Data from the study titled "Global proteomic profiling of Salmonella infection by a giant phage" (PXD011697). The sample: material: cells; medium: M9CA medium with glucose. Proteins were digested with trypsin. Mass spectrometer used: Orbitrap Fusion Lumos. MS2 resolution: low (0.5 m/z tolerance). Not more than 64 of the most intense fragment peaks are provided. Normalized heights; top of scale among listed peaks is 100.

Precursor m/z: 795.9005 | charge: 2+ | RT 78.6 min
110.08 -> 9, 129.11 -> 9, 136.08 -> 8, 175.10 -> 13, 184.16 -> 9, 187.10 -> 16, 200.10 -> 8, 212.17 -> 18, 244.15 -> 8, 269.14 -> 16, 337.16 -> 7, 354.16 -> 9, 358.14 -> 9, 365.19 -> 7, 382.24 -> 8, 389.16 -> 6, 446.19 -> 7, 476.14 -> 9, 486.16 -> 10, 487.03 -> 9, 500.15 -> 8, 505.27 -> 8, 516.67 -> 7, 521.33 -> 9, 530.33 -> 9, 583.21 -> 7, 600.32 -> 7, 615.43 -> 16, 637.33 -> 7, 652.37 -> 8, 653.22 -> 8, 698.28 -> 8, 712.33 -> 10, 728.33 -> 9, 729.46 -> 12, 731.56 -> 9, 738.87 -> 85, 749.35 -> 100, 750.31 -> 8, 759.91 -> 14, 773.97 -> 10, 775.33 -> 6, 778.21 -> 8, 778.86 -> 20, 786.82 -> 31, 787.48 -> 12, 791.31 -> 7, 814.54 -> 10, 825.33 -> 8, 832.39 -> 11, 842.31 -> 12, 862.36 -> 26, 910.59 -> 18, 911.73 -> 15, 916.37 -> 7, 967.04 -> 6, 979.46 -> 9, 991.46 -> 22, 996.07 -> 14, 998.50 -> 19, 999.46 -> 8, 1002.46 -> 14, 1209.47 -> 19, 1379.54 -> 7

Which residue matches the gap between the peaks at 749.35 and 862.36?
The peaks are 113.01 apart, matching leucine or isoleucine (L/I) with residue mass 113.08.

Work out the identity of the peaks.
{"y1": 175.10, "y5": 505.27, "y6": 652.37, "y7": 749.35, "y8": 862.36, "y9": 991.46, "y10": 1209.47, "y12": 1379.54, "y13²⁺": 738.87, "b2": 212.17, "b3": 269.14, "b4": 382.24, "b5": 600.32, "b6": 729.46, "b7": 842.31, "b4-NH3": 365.19, "b5-NH3": 583.21, "b6-NH3": 712.33, "b7-NH3": 825.33, "a2": 184.16, "a4": 354.16, "p-H2O²⁺": 786.82, "y7 M+1": 750.31}

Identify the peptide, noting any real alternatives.
* NPGLW[+31.9898]ELPFGTTAR (very likely, 90%)

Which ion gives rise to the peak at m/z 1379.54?
Assignment for m/z 1379.54: y12, i.e. the last 12 residues (GLWELPFGTTAR), charge 1+.